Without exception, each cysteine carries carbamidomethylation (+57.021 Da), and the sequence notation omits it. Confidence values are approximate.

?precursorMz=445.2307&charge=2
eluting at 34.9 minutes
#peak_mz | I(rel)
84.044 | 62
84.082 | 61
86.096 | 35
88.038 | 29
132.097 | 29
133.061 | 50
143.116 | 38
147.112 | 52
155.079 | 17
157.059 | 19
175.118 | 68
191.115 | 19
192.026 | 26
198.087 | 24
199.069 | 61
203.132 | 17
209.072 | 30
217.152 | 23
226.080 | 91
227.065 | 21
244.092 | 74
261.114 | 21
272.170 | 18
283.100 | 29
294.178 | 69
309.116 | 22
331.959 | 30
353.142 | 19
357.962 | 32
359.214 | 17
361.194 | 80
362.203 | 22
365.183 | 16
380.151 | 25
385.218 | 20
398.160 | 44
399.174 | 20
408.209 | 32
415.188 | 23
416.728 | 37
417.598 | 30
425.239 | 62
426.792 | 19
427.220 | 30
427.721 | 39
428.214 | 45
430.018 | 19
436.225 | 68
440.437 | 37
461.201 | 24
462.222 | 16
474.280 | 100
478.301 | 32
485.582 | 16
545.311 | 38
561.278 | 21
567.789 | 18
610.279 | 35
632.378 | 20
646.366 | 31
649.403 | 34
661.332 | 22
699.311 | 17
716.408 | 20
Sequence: ENTAIWR
Reliability: secure, 99%
Calculated monoisotopic mass: 888.4454 Da
Mass error: +1.7 ppm
Share of listed intensity explained: 32%
Bonds covered: 5 of 6
Taxon: Haloferax mediterranei
Neutral mass: 888.447 Da
Order not fixed by the main ion series: E1-N2
Ions assigned:
ion	m/z
immonium E-H2O	84.044
immonium L/I	86.096
y1	175.118
b2-H2O	226.080
b2-NH3	227.065
b2	244.092
y2	361.194
b4-H2O	398.160
precursor-H2O²⁺	436.225
y3	474.280
y4	545.311
y5	646.366

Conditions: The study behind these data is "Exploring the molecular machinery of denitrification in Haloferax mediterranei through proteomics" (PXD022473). Sample source (organism): Haloferax mediterranei ATCC 33500. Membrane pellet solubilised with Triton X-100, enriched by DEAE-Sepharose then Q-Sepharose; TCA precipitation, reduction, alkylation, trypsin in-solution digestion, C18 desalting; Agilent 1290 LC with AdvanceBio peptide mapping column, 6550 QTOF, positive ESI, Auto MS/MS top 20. Experimental condition: strain: R-4 (ATCC 33500); material: membrane fraction (detergent micelles); genotype: wild type; treatment: anaerobic with 50 mM nitrate (denitrifying); time: 6 days anaerobic incubation; medium: 20% salt water with 0.5% yeast extract; extract: Triton X-100 solubilised membrane proteins; method: reversed-phase peptide LC, positive ESI QTOF, Auto MS/MS. Proteins were digested with trypsin. Fragmented by CID.